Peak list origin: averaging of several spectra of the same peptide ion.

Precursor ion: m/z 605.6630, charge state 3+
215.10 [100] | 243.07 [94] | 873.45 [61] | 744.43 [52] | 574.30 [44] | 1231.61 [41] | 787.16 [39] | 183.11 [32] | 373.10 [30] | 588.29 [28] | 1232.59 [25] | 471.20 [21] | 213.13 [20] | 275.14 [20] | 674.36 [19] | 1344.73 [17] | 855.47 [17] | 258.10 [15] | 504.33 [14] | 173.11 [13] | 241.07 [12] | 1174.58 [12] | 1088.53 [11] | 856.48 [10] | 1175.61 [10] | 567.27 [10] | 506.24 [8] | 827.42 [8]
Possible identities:
  LEEVLGSDVEAVADLKK - firm, 99%
Mods: none
Calculated monoisotopic mass: 1813.9673 Da
Matched intensity: 81%
Matched peaks: 275.14 y2, 574.30 y5, 744.43 y7, 373.10 y7(2+), 873.45 y8, 1174.58 y11, 588.29 y11(2+), 1231.61 y12, 1344.73 y13, 787.16 y15(2+), 243.07 b2, 471.20 b4, 258.10 y2-NH3, 855.47 y8-H2O, 215.10 a2, 856.48 y8-H2O 13C, 1175.61 y11 13C, 1232.59 y12 13C

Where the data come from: This one is from Zea mays. Fragment ions were generated by HCD. Fragment tolerance: 0.5 m/z.